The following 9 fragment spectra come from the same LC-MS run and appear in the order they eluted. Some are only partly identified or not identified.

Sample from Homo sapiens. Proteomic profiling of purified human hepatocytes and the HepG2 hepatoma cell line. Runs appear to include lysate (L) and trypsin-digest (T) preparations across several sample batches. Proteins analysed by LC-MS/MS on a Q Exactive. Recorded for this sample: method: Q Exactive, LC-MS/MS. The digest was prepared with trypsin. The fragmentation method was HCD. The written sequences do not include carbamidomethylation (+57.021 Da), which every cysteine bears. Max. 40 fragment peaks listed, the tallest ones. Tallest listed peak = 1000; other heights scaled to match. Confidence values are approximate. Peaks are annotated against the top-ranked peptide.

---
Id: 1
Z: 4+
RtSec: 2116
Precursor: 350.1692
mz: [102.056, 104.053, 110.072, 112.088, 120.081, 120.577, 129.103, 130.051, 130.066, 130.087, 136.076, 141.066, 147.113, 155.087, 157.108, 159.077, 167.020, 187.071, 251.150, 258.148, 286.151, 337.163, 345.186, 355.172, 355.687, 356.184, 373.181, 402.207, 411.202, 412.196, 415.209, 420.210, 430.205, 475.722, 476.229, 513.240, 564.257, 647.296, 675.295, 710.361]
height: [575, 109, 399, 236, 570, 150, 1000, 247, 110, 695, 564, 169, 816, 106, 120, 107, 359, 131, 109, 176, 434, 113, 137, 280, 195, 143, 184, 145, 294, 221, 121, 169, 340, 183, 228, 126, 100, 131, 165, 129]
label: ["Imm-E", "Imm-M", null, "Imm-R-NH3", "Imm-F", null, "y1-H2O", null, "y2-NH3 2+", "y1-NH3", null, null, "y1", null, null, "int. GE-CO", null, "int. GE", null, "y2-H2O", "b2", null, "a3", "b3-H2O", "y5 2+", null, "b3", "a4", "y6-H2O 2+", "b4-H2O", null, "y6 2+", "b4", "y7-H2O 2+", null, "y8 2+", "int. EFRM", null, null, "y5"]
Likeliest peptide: RESGEEFRMEK - 0.99
Share of listed intensity explained: 70% | Precursor neutral mass: 1396.648 Da

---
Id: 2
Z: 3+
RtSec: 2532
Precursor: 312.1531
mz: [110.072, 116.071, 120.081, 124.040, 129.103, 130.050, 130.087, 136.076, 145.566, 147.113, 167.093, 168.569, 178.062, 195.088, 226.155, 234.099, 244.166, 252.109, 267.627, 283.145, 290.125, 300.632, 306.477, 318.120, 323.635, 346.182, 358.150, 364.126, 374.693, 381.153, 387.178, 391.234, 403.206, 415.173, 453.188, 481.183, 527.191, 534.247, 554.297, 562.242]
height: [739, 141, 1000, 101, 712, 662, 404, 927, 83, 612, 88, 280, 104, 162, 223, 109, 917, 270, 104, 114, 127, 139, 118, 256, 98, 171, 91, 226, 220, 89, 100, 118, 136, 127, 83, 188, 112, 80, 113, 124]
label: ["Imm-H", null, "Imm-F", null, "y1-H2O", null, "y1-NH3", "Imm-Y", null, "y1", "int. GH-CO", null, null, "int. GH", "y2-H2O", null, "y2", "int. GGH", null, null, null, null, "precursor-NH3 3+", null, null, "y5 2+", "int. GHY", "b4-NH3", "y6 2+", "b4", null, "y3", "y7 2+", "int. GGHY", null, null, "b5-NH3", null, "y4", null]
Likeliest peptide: Q[+0.9840]GGHYFPK - 0.99
Share of listed intensity explained: 72% | Precursor neutral mass: 933.437 Da

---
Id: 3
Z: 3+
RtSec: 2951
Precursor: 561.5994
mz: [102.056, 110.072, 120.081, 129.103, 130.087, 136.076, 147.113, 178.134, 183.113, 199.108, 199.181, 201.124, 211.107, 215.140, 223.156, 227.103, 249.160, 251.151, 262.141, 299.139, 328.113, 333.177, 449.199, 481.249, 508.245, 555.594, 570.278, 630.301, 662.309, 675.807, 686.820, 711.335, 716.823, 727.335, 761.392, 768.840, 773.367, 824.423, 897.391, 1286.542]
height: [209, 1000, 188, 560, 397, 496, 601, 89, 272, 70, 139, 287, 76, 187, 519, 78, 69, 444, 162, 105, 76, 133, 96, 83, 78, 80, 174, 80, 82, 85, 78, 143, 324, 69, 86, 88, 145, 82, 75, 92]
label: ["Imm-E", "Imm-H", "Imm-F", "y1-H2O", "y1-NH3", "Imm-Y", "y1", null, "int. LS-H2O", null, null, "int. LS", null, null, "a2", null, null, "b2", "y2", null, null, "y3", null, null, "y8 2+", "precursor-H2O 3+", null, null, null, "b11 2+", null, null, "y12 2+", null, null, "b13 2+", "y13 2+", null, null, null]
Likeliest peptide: HLSSQN[+0.9840]RYFSEADK - 0.65; alternatively HLSSQ[+0.9840]NRYFSEADK - 0.25
Localization is not certain.
Precursor neutral mass: 1681.776 Da

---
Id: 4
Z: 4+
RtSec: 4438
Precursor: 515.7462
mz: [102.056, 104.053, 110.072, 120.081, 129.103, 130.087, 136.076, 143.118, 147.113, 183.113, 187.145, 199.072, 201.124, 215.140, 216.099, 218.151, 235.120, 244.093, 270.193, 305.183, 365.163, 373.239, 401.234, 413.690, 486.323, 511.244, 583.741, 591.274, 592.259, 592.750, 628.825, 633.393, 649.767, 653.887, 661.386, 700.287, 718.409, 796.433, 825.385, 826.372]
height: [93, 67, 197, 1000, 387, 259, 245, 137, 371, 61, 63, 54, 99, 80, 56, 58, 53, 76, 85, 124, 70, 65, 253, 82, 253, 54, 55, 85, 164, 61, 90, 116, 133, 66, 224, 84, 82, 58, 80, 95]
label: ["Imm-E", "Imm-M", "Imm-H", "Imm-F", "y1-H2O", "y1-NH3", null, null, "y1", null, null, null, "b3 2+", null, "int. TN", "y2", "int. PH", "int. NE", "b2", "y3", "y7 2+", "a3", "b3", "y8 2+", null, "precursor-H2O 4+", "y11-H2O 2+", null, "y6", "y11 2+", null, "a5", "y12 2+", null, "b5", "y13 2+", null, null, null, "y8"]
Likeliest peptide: RIMLFTNEDNPHGN[+0.9840]DSAK - 0.95
Share of listed intensity explained: 76% | Precursor neutral mass: 2058.956 Da

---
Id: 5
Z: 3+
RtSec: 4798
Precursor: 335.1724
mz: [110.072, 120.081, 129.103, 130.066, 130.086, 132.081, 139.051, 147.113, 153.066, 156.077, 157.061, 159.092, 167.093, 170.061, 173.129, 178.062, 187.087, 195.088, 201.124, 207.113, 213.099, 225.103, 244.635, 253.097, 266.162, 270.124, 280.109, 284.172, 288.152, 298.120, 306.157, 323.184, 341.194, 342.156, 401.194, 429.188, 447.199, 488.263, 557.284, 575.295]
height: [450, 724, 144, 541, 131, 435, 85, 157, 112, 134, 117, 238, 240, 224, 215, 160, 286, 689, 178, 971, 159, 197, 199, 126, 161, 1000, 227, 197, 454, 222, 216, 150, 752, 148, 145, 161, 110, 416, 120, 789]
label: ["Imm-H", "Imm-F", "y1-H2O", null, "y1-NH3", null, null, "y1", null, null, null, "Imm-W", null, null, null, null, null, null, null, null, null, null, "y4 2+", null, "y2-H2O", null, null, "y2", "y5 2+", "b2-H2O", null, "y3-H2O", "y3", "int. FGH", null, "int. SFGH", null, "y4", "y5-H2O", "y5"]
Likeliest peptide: EWISFGHK - 0.65; alternatively EWLSFGHK - 0.35
The sequence fits with Ile and with Leu.
Precursor neutral mass: 1002.495 Da

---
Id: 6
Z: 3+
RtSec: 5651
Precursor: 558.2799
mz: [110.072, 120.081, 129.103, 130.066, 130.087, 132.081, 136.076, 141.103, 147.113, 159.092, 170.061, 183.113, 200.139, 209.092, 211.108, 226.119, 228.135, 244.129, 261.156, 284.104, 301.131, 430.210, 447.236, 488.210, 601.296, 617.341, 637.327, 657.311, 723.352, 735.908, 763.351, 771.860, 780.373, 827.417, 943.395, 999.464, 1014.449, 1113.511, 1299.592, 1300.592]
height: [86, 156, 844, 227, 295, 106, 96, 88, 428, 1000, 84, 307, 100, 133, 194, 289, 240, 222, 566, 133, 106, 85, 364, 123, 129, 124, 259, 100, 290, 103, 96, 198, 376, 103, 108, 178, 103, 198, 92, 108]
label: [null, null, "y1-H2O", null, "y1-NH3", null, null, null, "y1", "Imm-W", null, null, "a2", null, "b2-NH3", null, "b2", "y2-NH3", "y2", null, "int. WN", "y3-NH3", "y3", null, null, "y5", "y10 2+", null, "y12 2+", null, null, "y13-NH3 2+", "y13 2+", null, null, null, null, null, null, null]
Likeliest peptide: INGDWQRADAVWNK - 0.99
Share of listed intensity explained: 64% | Precursor neutral mass: 1671.818 Da

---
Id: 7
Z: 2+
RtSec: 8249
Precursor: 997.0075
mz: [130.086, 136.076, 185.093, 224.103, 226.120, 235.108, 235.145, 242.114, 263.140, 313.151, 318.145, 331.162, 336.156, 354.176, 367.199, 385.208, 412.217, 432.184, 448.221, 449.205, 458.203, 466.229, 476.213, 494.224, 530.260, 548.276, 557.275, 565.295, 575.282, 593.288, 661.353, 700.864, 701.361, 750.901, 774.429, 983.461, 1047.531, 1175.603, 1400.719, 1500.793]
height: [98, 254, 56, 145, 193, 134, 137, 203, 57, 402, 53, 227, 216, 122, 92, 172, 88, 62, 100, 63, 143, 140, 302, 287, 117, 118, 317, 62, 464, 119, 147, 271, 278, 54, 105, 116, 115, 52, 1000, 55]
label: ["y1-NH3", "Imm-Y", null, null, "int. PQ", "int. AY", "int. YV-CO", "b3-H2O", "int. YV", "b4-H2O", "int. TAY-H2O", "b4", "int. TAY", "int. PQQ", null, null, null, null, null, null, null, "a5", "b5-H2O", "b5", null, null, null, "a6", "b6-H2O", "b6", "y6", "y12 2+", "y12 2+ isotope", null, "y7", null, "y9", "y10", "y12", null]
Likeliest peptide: GTTAYVPQQSWIQN[+0.9840]GTIK - 0.70; alternatively GTTAYVPQQSWIQ[+0.9840]NGTIK - 0.20
Localization is not certain.
Precursor neutral mass: 1992.000 Da

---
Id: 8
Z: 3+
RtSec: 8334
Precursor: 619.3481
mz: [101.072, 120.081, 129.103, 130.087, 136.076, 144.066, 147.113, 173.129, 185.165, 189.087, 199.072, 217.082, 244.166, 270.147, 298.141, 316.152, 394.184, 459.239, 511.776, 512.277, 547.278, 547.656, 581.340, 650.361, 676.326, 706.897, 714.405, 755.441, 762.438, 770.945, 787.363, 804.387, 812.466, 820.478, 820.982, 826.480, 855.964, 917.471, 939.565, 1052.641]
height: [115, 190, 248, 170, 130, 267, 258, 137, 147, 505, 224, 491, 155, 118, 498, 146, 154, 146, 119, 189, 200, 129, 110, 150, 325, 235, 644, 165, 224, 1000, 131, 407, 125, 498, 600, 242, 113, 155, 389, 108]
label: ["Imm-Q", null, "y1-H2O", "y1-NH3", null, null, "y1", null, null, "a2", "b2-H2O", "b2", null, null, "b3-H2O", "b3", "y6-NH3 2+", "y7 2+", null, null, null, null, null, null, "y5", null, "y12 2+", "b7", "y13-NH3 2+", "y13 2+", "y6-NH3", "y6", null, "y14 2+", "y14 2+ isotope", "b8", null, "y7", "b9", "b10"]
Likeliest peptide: DTVLGRLALLQEERDK - 0.99
Share of listed intensity explained: 76% | Precursor neutral mass: 1855.022 Da

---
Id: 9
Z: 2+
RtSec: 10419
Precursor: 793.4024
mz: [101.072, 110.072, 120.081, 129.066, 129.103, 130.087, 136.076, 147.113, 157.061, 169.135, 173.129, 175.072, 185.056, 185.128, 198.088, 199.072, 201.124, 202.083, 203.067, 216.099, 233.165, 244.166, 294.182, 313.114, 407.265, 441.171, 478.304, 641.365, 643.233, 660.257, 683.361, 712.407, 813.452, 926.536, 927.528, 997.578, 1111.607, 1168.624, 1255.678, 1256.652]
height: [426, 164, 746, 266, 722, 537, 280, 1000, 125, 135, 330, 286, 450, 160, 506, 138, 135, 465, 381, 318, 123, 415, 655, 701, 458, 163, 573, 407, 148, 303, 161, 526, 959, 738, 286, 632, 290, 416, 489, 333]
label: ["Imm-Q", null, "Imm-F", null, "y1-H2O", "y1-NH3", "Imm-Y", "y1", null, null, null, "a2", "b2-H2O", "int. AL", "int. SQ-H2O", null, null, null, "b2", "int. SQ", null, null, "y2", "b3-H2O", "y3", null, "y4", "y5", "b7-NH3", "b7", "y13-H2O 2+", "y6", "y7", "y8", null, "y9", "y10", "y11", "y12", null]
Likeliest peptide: N[+0.9840]SQSGNALTAYALFK - 0.90; alternatively NSQ[+0.9840]SGNALTAYALFK - 0.10
Localization is not certain.
Share of listed intensity explained: 81% | Precursor neutral mass: 1584.790 Da